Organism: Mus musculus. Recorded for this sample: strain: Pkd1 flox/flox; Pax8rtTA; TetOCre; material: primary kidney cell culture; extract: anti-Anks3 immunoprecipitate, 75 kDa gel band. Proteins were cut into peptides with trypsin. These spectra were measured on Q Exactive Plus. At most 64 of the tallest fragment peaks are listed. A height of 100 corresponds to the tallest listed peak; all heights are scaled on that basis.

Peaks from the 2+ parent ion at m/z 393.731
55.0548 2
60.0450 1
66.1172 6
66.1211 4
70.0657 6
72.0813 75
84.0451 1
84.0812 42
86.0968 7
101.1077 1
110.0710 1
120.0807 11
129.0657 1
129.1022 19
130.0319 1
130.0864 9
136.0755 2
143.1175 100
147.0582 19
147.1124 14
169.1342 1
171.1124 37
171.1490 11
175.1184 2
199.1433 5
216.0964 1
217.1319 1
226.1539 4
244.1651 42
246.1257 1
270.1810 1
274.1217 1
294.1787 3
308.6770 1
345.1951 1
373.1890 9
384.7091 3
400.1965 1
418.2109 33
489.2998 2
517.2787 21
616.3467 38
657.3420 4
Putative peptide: AVVVC(pam)PK
Confidence in the match: fairly confident
PTMs: propionamide on C5
Chemical formula: C35H63N9O9S
Theoretical neutral mass: 785.4469 Da
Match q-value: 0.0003
From protein: Heterogeneous nuclear ribonucleoprotein U (Hnrnpu, Q8VEK3)
Location: 579-585
Species: Mus musculus
Precursor neutral mass: 785.447 Da
Residues whose order the peaks leave open: A1-V2
Matched peaks: {"143.1175": "a2", "72.0813": "immonium V", "244.1651": "y2", "84.0812": "immonium K-NH3", "616.3467": "y5", "171.1124": "b2", "418.2109": "y3", "517.2787": "y4", "129.1022": "y1-H2O", "147.1124": "y1", "171.1490": "int VV-CO", "373.1890": "int VVC(pam)", "130.0864": "y1-NH3", "70.0657": "immonium P", "199.1433": "int VV", "226.1539": "y2-H2O", "270.1810": "b3", "308.6770": "y5 2+", "274.1217": "int VC(pam)", "101.1077": "immonium K", "246.1257": "int VC(pam)-CO"}